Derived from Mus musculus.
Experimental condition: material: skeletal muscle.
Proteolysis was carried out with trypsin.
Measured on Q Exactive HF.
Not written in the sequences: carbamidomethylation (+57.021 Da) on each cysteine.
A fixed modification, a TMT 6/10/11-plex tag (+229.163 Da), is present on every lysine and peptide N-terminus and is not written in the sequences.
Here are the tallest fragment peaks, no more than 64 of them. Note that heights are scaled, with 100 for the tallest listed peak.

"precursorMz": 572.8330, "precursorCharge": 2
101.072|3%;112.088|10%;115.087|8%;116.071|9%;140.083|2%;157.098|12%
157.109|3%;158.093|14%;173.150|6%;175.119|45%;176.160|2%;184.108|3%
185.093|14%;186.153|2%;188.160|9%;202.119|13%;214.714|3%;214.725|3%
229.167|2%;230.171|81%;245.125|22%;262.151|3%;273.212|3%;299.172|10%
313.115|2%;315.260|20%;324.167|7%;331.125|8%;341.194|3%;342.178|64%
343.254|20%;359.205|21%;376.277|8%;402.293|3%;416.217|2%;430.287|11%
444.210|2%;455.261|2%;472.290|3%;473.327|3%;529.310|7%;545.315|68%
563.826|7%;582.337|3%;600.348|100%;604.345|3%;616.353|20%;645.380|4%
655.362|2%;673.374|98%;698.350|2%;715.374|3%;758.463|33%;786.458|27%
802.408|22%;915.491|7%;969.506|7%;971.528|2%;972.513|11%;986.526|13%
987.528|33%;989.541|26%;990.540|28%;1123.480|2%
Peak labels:
175.119  y1+
262.151  y2+
359.205  y3+
472.290  y4+
529.310  y5+
600.348  y6+
715.374  y7+
802.408  y8+
343.254  b1+
430.287  b2+
545.315  b3+
616.353  b4+
673.374  b5+
786.458  b6+
157.109  y1-H2O+
158.093  y1-NH3+
245.125  y2-NH3+
341.194  y3-H2O+
342.178  y3-NH3+
455.261  y4-NH3+
582.337  y6-H2O+
698.350  y7-NH3+
655.362  b5-H2O+
315.260  a1+
402.293  a2+
645.380  a5+
758.463  a6+
563.826  parent-H2O++
157.098  internal PS-CO
185.093  internal PS
331.125  internal SDAG
112.088  R-NH3 immonium
230.171  intact tag
Call: LSDAGLPSR
Probability correct: 0.99
Chemical formula: C46[13C]4H86N13[15N]O16 | Precursor error: +5.6 ppm | Bonds covered: 8 of 8 | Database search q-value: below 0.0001 | Source protein: Keratocan (Kera, O35367) | Position in protein: 250-258 | Species: Mus musculus | Neutral mass: 1143.651 Da | Stretches of unproven order: none